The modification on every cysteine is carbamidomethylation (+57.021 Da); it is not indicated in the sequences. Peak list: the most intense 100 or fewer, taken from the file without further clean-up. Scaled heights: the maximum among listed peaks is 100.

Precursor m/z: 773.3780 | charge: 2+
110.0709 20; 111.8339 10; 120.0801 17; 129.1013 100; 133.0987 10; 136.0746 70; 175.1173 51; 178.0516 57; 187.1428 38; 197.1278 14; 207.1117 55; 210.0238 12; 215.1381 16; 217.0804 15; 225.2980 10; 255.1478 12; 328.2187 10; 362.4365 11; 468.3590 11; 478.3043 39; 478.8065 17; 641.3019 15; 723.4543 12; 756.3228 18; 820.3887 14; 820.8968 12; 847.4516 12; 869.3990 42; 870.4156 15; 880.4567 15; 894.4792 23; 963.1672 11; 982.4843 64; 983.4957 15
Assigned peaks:
175.1173  y1
641.3019  y5
756.3228  y6
869.3990  y7
982.4843  y8
207.1117  a2
187.1428  internal TI-CO
197.1278  internal TI-H2O
215.1381  internal TI
217.0804  internal DT
328.2187  internal TII
110.0709  imm(H)
136.0746  imm(Y)
983.4957  y8 iso1
Sequence: AYDTIIIDEAHER - 0.90
Chemical formula: C67H104N18O24
Theoretical neutral mass: 1544.7471 Da
Taxon: Streptomyces coelicolor
Observed mass: 1544.741 Da
Order not fixed by the main ion series: A1-I5, E9-E12

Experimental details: The sample material stems from Streptomyces coelicolor A3(2). YEME cultures treated with 0.25 µg/ml tetracycline for 2 h; 70S ribosomes purified by sucrose gradient, urea denatured, reduced, alkylated, trypsin digested, C18 cleaned; nanoLC C18 100 min gradient, Q Exactive HCD, label-free quantification in MaxQuant. The peptides come from proteins digested with trypsin. Instrument used: Q Exactive. Fragmentation used: HCD.